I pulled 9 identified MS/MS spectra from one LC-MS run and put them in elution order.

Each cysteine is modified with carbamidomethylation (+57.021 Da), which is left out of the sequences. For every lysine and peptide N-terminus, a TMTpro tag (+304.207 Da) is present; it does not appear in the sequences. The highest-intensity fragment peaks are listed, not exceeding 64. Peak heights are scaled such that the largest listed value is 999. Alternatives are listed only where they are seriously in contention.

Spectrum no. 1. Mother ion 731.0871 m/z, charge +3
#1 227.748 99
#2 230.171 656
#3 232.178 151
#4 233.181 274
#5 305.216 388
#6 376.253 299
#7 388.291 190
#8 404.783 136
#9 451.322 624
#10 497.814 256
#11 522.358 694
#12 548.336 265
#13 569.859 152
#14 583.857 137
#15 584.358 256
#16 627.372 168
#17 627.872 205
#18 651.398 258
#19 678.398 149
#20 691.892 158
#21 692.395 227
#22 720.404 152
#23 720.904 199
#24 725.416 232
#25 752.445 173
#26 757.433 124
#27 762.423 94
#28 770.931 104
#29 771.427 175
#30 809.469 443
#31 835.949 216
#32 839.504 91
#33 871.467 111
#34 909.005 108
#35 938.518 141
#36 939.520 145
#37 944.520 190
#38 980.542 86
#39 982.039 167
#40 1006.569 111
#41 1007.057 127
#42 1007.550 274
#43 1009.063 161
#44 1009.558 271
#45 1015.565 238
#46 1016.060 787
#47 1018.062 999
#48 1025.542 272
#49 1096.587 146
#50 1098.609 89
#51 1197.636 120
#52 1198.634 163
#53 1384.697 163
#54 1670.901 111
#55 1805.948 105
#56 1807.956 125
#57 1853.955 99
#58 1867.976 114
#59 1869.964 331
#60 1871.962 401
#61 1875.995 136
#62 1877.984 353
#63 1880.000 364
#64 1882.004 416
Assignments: 451.322 (y1); 522.358 (y2); 651.398 (y3); 752.445 (y4); 809.469 (y5); 938.518 (y6); 1025.542 (y7); 1096.587 (y8); 1197.636 (y9); 376.253 (b1); 404.783 (b2++); 497.814 (b4++); 548.336 (b5++); 583.857 (b6++); 627.372 (b7++); 691.892 (b8++); 720.404 (b9++); 770.931 (b10++); 1007.550 (y7-H2O); 762.423 (b10-NH3++); 725.416 (p-NH3+++); 305.216 (whole tag); 627.872 (b7++ iso1); 692.395 (b8++ iso1); 720.904 (b9++ iso1); 771.427 (b10++ iso1); 939.520 (y6 iso1); 1198.634 (y9 iso1)
Likeliest peptide: AKGETASEGTEAK, 99%

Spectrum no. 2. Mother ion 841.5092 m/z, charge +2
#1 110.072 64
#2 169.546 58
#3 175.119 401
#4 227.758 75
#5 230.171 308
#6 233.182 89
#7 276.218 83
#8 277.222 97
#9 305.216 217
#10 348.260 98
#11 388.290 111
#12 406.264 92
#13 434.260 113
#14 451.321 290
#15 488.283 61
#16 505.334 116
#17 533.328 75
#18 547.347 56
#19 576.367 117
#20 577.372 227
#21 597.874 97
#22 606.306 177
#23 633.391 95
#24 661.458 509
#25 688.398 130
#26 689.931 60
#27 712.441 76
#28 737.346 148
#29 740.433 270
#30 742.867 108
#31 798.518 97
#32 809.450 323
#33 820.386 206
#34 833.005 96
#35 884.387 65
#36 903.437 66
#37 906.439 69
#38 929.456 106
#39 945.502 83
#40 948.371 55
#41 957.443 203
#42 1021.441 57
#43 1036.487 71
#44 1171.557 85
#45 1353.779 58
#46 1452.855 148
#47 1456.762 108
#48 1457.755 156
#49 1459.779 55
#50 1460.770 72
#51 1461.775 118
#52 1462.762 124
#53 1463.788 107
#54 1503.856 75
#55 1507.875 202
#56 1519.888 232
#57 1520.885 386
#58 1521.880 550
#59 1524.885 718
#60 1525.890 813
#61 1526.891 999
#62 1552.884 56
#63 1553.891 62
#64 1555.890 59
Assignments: 175.119 (y1); 488.283 (y4); 688.398 (y6); 945.502 (y8); 547.347 (b4++); 597.874 (b5++); 633.391 (b6++); 689.931 (b7++); 305.216 (whole tag)
Likeliest peptide: KQEVTAIER, 90%

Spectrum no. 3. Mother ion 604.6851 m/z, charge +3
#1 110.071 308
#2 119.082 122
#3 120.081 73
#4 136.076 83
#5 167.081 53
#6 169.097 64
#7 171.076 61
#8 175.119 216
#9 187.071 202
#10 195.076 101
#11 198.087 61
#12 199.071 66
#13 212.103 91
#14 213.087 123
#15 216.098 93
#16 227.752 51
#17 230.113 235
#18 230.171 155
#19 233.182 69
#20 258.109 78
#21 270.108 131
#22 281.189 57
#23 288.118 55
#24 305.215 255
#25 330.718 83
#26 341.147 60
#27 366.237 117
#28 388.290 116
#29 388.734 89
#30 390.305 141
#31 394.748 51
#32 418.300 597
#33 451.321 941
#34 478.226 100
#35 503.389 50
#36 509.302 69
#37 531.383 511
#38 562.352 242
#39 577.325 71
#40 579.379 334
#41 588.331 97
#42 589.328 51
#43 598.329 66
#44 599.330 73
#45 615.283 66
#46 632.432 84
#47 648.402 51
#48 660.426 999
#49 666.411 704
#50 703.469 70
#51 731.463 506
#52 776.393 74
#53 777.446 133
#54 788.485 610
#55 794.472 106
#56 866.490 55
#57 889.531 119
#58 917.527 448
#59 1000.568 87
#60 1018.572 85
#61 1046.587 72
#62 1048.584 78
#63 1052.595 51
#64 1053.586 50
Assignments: 451.321 (y1); 579.379 (y2); 666.411 (y3); 794.472 (y4); 418.300 (b1); 531.383 (b2); 660.426 (b3); 731.463 (b4); 788.485 (b5); 917.527 (b6); 1018.572 (b7); 562.352 (y2-NH3); 648.402 (y3-H2O); 777.446 (y4-NH3); 388.734 (y4-H2O++); 1000.568 (b7-H2O); 390.305 (a1); 503.389 (a2); 632.432 (a3); 703.469 (a4); 889.531 (a6); 187.071 (internal GE); 198.087 (internal QS-H2O); 212.103 (internal TQ-H2O); 216.098 (internal QS); 230.113 (internal TQ); 258.109 (internal EAG); 270.108 (internal GET-H2O); 288.118 (internal GET); 305.215 (whole tag)
Likeliest peptide: LIEAGETQSQK, 99%

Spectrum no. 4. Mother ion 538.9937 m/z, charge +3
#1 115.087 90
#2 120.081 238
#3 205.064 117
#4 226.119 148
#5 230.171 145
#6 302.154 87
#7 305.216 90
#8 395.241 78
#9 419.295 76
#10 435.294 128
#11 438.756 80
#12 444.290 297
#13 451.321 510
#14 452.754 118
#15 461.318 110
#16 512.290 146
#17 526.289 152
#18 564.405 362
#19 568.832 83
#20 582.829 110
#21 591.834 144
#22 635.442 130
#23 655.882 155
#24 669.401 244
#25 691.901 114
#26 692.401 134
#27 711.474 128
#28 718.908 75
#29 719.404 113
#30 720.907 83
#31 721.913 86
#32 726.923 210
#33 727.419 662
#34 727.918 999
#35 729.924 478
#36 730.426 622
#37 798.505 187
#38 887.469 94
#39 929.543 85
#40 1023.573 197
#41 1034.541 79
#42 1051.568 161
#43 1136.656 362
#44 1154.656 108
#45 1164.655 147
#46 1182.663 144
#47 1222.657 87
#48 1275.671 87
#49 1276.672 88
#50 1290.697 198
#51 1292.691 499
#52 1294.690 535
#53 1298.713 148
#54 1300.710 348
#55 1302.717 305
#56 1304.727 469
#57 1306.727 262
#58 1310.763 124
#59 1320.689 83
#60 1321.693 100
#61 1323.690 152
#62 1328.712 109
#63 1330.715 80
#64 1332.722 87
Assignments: 451.321 (y1); 564.405 (y2); 711.474 (y3); 798.505 (y4); 929.543 (y5); 1154.656 (y7); 461.318 (b1); 452.754 (b5++); 1051.568 (b6); 526.289 (b6++); 1164.655 (b7); 582.829 (b7++); 1136.656 (y7-H2O); 568.832 (y7-H2O++); 669.401 (b3-NH3); 887.469 (b5-NH3); 1034.541 (b6-NH3); 1023.573 (a6); 120.081 (imm. F); 305.216 (whole tag)
Likeliest peptide: RPQMSFLK, 99%

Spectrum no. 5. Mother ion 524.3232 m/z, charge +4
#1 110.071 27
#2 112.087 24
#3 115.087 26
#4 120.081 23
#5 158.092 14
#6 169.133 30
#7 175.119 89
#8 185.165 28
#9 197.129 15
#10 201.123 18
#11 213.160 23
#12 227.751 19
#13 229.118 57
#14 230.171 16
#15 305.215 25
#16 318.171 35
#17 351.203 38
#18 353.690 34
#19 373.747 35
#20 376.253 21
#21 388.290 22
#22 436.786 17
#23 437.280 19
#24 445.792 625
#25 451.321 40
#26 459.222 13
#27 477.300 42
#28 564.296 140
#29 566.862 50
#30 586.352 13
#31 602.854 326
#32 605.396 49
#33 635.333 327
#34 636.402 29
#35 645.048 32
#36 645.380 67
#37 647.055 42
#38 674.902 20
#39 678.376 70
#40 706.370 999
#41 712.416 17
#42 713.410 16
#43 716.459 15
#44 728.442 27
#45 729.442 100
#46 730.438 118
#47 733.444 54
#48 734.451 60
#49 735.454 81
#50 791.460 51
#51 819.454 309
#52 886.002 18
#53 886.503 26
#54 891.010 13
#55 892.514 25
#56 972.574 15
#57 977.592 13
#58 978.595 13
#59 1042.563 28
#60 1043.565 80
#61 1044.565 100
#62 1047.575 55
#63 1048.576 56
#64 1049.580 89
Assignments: 175.119 (y1); 445.792 (y5++); 674.902 (y9++); 376.253 (b1); 477.300 (b2); 373.747 (b4++); 602.854 (b8++); 158.092 (y1-NH3); 436.786 (y5-H2O++); 437.280 (y5-NH3++); 459.222 (internal PVFD); 716.459 (internal PSKV); 112.087 (imm. R-NH3); 120.081 (imm. F); 305.215 (whole tag)
Likeliest peptide: ATIRPVFDPSKVR, 90%

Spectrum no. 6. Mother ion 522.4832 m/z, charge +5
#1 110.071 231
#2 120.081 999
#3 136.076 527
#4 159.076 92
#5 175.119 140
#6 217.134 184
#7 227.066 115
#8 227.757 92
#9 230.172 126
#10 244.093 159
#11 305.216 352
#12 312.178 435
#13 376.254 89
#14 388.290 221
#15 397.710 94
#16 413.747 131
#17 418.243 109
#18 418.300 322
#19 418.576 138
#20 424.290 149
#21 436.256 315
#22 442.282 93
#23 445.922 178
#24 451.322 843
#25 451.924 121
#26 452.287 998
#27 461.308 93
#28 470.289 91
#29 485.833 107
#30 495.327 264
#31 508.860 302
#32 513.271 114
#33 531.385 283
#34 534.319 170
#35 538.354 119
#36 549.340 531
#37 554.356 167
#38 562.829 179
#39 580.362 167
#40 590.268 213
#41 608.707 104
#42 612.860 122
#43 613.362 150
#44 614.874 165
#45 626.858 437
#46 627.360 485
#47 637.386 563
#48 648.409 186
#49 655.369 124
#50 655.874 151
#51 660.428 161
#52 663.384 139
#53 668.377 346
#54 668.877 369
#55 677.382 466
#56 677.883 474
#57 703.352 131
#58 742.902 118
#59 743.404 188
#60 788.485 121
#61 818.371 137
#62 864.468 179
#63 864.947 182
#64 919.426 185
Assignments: 451.322 (y1); 580.362 (y2); 637.386 (y3); 413.747 (b4++); 470.289 (b5++); 534.319 (b6++); 562.829 (b7++); 626.858 (b8++); 418.243 (b8+++); 677.382 (b9++); 451.924 (b9+++); 742.902 (b10++); 668.377 (b9-H2O++); 110.071 (imm. H); 120.081 (imm. F); 305.216 (whole tag); 418.576 (b8+++ iso1); 627.360 (b8++ iso1); 668.877 (b9-H2O++ iso1); 677.883 (b9++ iso1); 743.404 (b10++ iso1)
Likeliest peptide: DRLHLQGQTMQDPFGEK, 99%

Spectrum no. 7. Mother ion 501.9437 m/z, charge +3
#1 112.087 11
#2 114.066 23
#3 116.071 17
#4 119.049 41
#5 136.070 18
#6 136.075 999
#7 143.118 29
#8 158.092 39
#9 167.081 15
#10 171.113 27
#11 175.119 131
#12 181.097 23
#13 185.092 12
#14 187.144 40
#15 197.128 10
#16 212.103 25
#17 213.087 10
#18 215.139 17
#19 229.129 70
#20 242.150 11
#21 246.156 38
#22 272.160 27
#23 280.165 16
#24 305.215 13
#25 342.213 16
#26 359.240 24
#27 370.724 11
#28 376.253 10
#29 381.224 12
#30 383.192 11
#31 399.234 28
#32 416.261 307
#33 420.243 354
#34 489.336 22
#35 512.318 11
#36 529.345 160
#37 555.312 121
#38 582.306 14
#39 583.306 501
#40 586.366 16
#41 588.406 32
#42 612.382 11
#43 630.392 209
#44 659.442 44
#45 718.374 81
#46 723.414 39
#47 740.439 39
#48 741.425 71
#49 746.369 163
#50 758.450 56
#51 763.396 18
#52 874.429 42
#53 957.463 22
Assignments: 175.119 (y1); 246.156 (y2); 359.240 (y3); 416.261 (y4); 529.345 (y5); 630.392 (y6); 758.450 (y7); 420.243 (b1); 583.306 (b2); 746.369 (b3); 874.429 (b4); 158.092 (y1-NH3); 229.129 (y2-NH3); 342.213 (y3-NH3); 399.234 (y4-NH3); 512.318 (y5-NH3); 612.382 (y6-H2O); 740.439 (y7-H2O); 741.425 (y7-NH3); 370.724 (y7-H2O++); 957.463 (b5-H2O); 555.312 (a2); 718.374 (a3); 143.118 (internal LG-CO); 171.113 (internal LG); 187.144 (internal TL-CO); 197.128 (internal TL-H2O); 215.139 (internal TL); 242.150 (internal GLA); 272.160 (internal TLG); 112.087 (imm. R-NH3); 136.075 (imm. Y); 305.215 (whole tag)
Likeliest peptide: DYYQTLGLAR, 99%

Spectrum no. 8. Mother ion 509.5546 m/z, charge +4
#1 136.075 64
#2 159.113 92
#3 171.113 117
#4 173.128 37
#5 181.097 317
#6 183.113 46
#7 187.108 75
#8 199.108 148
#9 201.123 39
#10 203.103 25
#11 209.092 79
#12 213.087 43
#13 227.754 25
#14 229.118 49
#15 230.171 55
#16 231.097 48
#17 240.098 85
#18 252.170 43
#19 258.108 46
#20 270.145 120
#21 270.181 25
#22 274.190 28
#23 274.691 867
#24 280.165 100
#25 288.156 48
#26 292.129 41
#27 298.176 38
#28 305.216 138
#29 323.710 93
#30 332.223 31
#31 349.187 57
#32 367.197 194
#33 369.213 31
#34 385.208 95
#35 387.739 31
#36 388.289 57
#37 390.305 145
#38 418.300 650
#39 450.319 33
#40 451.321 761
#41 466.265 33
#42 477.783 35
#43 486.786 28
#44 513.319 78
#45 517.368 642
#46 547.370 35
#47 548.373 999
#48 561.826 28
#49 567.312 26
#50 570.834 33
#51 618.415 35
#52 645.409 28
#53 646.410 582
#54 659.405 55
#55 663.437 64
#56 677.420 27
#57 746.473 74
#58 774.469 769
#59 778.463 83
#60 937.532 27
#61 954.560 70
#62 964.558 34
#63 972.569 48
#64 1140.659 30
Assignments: 451.321 (y1); 548.373 (y2); 274.691 (y2++); 677.420 (y3); 778.463 (y4); 964.558 (y6); 418.300 (b1); 517.368 (b2); 646.410 (b3); 774.469 (b4); 972.569 (b6); 659.405 (y3-H2O); 954.560 (b6-H2O); 1140.659 (b8-H2O); 390.305 (a1); 618.415 (a3); 746.473 (a4); 159.113 (internal VS-CO); 171.113 (internal PT-CO); 173.128 (internal TV-CO); 181.097 (internal PT-H2O); 183.113 (internal TV-H2O); 187.108 (internal VS); 199.108 (internal PT); 201.123 (internal TV); 203.103 (internal TE-CO); 213.087 (internal TE-H2O); 229.118 (internal VE); 231.097 (internal TE); 240.098 (internal EQ-H2O); 258.108 (internal EQ); 270.145 (internal TVS-H2O); 280.165 (internal PTV-H2O); 288.156 (internal TVS); 298.176 (internal PTV); 385.208 (internal PTVS); 305.216 (whole tag)
Likeliest peptide: IVEQPTVSVTEPK, 99%

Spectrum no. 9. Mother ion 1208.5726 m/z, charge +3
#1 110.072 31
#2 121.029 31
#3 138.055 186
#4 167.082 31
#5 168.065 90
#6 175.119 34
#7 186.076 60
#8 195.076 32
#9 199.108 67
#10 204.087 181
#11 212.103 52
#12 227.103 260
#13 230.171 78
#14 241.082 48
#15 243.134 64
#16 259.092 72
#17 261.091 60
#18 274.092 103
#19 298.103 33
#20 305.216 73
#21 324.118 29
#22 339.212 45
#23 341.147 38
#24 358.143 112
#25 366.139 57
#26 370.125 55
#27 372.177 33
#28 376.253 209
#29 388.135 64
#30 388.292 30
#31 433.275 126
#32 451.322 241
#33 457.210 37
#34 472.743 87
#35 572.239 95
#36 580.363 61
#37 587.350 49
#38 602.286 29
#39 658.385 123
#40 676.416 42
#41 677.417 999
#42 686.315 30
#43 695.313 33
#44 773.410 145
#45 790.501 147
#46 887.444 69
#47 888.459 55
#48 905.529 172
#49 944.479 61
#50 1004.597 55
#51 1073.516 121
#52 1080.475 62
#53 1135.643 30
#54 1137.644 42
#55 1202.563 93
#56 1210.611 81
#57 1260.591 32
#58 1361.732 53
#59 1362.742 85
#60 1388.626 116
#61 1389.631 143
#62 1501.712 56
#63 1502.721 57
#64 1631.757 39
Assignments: 451.322 (y1); 580.363 (y2); 677.417 (y3); 339.212 (y3++); 790.501 (y4); 905.529 (y5); 1004.597 (y6); 1135.643 (y7); 1361.732 (y9); 376.253 (b1); 433.275 (b2); 587.350 (b4); 658.385 (b5); 773.410 (b6); 944.479 (b8); 1073.516 (b9); 1202.563 (b10); 1388.626 (b12); 1501.712 (b13); 199.108 (internal PE-CO); 212.103 (internal NP); 227.103 (internal PE); 241.082 (internal EE-H2O); 243.134 (internal EI); 259.092 (internal EE); 261.091 (internal EM); 341.147 (internal ENP); 358.143 (internal PEM); 370.125 (internal EEE-H2O); 372.177 (internal EIE); 388.135 (internal EEE); 457.210 (internal PEMV); 572.239 (internal PEMVD); 305.216 (whole tag); 1362.742 (y9 iso1); 1389.631 (b12 iso1); 1502.721 (b13 iso1)
Likeliest peptide: AGPGADNGEEGEIEEEMENPEMVDLPEK, 99%

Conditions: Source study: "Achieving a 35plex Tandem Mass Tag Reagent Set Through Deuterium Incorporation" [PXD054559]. organism=Homo sapiens. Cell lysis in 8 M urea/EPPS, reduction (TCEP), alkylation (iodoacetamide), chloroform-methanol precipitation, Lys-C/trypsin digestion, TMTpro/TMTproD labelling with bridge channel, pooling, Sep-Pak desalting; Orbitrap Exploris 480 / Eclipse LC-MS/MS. Experimental condition: material: cells. The peptides come from proteins digested with trypsin. Fragmentation mode: HCD.